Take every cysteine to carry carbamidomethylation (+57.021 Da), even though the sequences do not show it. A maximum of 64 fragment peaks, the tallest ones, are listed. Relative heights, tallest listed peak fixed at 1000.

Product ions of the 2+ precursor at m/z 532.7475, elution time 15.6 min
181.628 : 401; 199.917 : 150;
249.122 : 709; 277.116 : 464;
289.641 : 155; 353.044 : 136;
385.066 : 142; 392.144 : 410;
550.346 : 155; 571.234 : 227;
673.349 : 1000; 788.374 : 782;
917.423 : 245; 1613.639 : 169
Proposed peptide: FEDPESAAAK, 85%
Mods: none | Elemental formula: C46H69N11O18 | Calculated mass: 1063.4822 Da | Matched intensity: 70% | Cleavages seen: 3 of 9 | Protein: Protein KRI1 (KRI1, P42846) | Location: 103-112 | Protein's organism: Saccharomyces cerevisiae | Residues whose order the peaks leave open: P4-K10
Marked peaks: 249.12 a2, 277.12 b2, 392.14 b3, 673.35 y7, 788.37 y8, 917.42 y9

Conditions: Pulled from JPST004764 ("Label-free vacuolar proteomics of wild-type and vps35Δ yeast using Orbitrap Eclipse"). Sampled organism(s): Saccharomyces cerevisiae. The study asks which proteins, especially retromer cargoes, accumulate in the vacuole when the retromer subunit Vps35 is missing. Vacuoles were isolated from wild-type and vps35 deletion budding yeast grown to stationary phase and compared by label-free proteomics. The sample: strain: BY4741; material: isolated vacuoles; genotype: vps35 deletion; time: stationary phase. Digest: trypsin. The instrument in this experiment was Orbitrap Eclipse; ions were fragmented by HCD.